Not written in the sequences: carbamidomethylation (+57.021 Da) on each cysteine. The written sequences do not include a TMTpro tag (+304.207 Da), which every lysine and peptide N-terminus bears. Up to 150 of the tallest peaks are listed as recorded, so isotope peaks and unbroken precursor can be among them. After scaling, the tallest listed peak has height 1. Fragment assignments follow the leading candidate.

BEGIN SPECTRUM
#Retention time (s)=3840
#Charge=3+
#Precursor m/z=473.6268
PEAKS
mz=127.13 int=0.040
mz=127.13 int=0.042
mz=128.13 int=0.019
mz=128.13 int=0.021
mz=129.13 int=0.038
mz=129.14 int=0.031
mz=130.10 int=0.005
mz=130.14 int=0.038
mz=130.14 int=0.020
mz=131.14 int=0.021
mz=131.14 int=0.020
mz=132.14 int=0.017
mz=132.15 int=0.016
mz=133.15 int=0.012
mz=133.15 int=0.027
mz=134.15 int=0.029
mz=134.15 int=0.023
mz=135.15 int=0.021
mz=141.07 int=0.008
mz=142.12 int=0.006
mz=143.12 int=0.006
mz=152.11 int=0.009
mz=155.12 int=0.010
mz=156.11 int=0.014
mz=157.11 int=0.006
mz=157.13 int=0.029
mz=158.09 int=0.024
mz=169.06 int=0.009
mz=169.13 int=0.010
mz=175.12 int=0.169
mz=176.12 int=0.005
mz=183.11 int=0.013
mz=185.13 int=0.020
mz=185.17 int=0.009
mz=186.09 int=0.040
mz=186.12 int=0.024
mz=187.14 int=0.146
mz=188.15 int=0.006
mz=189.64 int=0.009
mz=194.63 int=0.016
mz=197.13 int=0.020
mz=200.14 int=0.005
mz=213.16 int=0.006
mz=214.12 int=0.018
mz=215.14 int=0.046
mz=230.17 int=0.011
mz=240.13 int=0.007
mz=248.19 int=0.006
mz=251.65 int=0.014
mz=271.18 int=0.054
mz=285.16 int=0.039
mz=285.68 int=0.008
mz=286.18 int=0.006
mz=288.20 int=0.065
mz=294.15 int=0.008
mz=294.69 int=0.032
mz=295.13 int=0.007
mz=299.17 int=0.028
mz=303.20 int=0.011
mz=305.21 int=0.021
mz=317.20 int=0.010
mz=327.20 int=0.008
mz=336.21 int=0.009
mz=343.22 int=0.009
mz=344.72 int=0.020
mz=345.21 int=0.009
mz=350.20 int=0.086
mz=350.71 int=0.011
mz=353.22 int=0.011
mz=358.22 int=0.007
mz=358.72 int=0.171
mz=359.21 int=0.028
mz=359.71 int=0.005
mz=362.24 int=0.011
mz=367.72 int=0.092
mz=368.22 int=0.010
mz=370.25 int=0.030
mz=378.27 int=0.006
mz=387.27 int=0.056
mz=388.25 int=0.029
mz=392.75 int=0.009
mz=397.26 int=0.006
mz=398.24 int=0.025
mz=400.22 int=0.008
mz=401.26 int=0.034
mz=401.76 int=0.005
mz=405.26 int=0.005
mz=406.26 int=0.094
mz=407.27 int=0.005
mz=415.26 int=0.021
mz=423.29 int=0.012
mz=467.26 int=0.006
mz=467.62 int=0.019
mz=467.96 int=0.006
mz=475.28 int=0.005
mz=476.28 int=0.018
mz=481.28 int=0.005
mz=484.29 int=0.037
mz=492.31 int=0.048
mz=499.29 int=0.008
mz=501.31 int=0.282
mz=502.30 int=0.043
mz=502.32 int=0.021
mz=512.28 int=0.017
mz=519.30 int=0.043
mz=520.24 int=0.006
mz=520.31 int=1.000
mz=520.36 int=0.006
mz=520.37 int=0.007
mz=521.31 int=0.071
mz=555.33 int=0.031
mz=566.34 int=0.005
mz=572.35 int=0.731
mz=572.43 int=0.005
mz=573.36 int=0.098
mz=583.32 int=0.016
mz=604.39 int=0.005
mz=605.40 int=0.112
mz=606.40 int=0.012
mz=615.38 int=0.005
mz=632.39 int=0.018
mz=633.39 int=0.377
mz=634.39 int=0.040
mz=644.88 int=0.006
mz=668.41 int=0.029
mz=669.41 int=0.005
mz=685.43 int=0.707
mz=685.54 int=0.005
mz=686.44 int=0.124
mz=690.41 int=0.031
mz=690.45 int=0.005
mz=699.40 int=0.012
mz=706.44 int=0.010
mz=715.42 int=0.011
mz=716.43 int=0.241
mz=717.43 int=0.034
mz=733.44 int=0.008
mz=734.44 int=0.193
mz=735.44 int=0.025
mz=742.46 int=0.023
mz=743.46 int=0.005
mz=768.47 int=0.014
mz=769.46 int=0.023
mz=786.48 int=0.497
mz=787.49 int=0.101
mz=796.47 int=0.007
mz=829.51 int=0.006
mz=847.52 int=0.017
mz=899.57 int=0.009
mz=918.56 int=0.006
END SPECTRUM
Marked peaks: 127.13 (reporter ion), 127.13 (reporter ion), 128.13 (reporter ion), 128.13 (reporter ion), 129.13 (reporter ion), 129.14 (reporter ion), 130.14 (reporter ion), 130.14 (reporter ion), 131.14 (reporter ion), 131.14 (reporter ion), 132.14 (reporter ion), 132.15 (reporter ion), 133.15 (reporter ion), 133.15 (reporter ion), 134.15 (reporter ion), 134.15 (reporter ion), 135.15 (reporter ion), 157.11 (y1-H2O+), 157.13 (int LA-CO), 158.09 (y1-NH3+), 175.12 (y1+), 176.12 (y1+ isotope), 185.13 (int LA), 185.17 (int VI-CO), 186.09 (int AN), 186.12 (int NV-CO), 187.14 (int IT-CO), 188.15 (int IT-CO isotope), 197.13 (int IT-H2O), 213.16 (int VI), 214.12 (int NV), 215.14 (int IT), 271.18 (y2-NH3+), 285.16 (int ANV), 286.18 (int TLA), 288.20 (y2+), 299.17 (int LAN), 305.21 (whole tag), 327.20 (int NVI), 343.22 (y6++), 370.25 (y3-NH3+), 378.27 (a1+), 387.27 (y3+), 398.24 (int LANV), 400.22 (int TLAN), 406.26 (b1+), 407.27 (b1+ isotope), 467.62 (prec-H2O+++), 467.96 (prec-H2O+++ isotope), 484.29 (y4-NH3+), 492.31 (a2+), 501.31 (y4+), 502.30 (b2-H2O+), 502.32 (y4+ isotope), 520.31 (b2+), 521.31 (b2+ isotope), 555.33 (y5-NH3+), 572.35 (y5+), 573.36 (y5+ isotope), 605.40 (a3+), 606.40 (a3+ isotope), 615.38 (b3-H2O+), 633.39 (b3+), 634.39 (b3+ isotope), 668.41 (y6-NH3+), 669.41 (y6-NH3+ isotope), 685.43 (y6+), 686.44 (y6+ isotope), 706.44 (a4+), 716.43 (b4-H2O+), 717.43 (b4-H2O+ isotope), 734.44 (b4+), 735.44 (b4+ isotope), 768.47 (y7-H2O+), 769.46 (y7-NH3+), 786.48 (y7+), 787.49 (y7+ isotope), 829.51 (b5-H2O+), 847.52 (b5+), 899.57 (y8+), 918.56 (b6+)
Best hit: TNITLANVIR 0.99
Chemical formula: C56[13C]7H112N16[15N]2O18
Calculated monoisotopic mass: 1417.8578 Da
Share of listed intensity explained: 85%
Cleavages seen: 9 of 9
Protein: Actin-binding protein WASF2 (Wasf2, Q8BH43)
Taxon: Mus musculus
Residues whose order the peaks leave open: none

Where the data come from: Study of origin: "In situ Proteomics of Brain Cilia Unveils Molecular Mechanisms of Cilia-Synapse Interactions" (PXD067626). Material from Mus musculus was analysed. Conditions of this sample: extract: streptavidin-enriched biotinylated proteins; fraction: fraction 10. The peptides result from digestion with trypsin. Peptides were fragmented with HCD.